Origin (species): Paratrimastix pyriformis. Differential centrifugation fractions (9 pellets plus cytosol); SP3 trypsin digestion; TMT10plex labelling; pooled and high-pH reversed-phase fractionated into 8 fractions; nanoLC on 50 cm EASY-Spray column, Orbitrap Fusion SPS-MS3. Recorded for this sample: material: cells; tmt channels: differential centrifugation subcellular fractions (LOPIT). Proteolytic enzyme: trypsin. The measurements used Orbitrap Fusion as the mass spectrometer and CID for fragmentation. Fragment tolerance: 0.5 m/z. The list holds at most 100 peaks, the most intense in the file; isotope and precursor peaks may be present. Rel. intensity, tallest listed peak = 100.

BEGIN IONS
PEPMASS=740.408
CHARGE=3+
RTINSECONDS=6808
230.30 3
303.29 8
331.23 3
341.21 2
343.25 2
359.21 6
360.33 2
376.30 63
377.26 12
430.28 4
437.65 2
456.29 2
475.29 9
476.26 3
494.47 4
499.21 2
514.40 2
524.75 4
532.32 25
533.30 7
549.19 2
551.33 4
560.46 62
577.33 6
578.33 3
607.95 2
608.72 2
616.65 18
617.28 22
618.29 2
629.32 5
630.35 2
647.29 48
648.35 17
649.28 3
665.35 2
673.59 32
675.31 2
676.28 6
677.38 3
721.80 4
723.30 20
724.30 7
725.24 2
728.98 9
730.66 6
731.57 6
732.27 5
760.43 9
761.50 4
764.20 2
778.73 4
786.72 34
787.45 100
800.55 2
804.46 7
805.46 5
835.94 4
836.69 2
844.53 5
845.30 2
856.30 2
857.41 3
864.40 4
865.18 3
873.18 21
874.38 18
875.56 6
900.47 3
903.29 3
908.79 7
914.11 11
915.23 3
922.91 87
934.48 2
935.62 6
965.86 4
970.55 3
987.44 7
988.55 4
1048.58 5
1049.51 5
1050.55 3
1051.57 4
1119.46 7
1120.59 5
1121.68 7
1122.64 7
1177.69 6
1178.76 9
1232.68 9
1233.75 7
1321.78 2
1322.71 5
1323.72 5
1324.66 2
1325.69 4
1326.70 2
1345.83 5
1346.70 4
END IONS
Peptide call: [TMT6plex]-SN[Deamidated]QYPNNALLNIDGVK[TMT6plex] (possible, 50%); or [TMT6plex]-SNQ[Deamidated]YPNNALLNIDGVK[TMT6plex] (possible, 45%)
The doubt is over which residue is modified.
Protein's organism: Paratrimastix pyriformis
Identified fragments under the best match: b15^2+ 922.91; y1 376.30; b8^2+ 560.46; y4 647.29; b12^2+ 786.72; b10^2+ 673.59; y3 532.32; b9^2+ 617.28; b14^2+ 873.18; b4 723.30; y4 isotope 648.35; y1 isotope 377.26; b9 1232.68; y2 475.29; y5 760.43; y7 987.44; y3 isotope 533.30; b9 isotope 1233.75; b8 1119.46; b4 isotope 724.30; b8 isotope 1120.59; b7 1048.58; y4-18 629.32; y7 isotope 988.55; y5 isotope 761.50; y2 isotope 476.26; b6 934.48